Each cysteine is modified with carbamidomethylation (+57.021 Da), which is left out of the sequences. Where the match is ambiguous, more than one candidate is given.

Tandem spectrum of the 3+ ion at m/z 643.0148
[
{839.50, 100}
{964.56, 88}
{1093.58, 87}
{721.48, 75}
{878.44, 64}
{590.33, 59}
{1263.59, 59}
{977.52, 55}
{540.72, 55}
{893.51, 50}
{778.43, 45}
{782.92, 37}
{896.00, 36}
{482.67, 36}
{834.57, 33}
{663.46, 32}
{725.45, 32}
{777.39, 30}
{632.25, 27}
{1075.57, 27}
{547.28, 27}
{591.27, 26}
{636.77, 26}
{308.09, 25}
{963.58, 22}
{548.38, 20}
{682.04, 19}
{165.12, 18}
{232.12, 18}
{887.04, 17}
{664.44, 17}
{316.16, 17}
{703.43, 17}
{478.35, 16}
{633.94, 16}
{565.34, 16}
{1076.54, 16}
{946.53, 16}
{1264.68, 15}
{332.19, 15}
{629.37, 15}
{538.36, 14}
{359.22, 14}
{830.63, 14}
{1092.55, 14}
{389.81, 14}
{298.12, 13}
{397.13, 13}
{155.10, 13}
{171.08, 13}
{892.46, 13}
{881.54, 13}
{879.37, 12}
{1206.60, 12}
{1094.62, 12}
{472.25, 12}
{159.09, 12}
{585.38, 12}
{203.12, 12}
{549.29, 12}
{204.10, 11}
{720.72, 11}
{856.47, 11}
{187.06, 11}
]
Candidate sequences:
#1 K[Label:13C(6)15N(2)]ILDSVGIEADDDR[Label:13C(6)15N(4)]LNK[Label:13C(6)15N(2)]	0.99
Chemical formula: C62[13C]18H137N15[15N]8O30; Calculated monoisotopic mass: 1926.0268 Da; Error: -2.2 ppm; Backbone bonds with an ion: 13 of 16; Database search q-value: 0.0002; Organism: Homo sapiens; Measured neutral mass: 1926.023 Da; Stretches of unproven order: D13-N16
Peak labels: 155.10: y1, 663.46: y5, 778.43: y6, 389.81: y6(2+), 893.51: y7, 964.56: y8, 1093.58: y9, 547.28: y9(2+), 1206.60: y10, 1263.59: y11, 682.04: y12(2+), 725.45: y13(2+), 782.92: y14(2+), 839.50: y15(2+), 896.00: y16(2+), 478.35: b4, 565.34: b5, 721.48: b7, 834.57: b8, 963.58: b9, 1075.57: y9-H2O, 538.36: y9-H2O(2+), 703.43: b7-H2O, 482.67: b9(2+) or y8(2+), 887.04: b16(2+) or y16-H2O(2+), 946.53: y8-H2O or b9-NH3, 1076.54: y9-H2O M+1, 1094.62: y9 M+1

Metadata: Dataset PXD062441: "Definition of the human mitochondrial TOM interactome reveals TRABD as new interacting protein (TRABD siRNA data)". Species: Homo sapiens. Peptides were generated by digestion with trypsin. Spectra from Orbitrap Ascend, fragmentation method HCD. Expect fragment mass errors of up to 0.5 m/z.